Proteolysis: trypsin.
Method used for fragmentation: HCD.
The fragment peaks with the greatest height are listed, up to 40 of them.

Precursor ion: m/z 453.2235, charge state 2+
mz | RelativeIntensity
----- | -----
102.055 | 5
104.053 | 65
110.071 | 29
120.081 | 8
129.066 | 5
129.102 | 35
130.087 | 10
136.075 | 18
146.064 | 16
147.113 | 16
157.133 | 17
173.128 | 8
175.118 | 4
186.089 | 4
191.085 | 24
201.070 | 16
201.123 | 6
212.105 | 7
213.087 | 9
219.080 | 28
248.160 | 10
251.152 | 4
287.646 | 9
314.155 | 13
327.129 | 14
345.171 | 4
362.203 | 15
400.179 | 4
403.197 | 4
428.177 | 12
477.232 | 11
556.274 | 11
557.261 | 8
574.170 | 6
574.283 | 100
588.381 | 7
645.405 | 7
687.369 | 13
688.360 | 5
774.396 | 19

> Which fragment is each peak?
y1 147.11 | y2 248.16 | y3 362.20 | y4 477.23 | y5 574.28 | y5²⁺ 287.65 | y6 687.37 | y7 774.40 | b2 219.08 | y1-H2O 129.10 | y1-NH3 130.09 | y3-NH3 345.17 | y5-H2O 556.27 | y5-NH3 557.26 | b2-H2O 201.07 | b3-H2O 314.16 | a2 191.09 | int. SL-CO 173.13 | int. SL 201.12 | int. PD 213.09 | int. PDN 327.13 | int. PDNT 428.18 | imm M 104.05

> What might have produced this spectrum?
MSLPDNTK
How sure: firm, 99%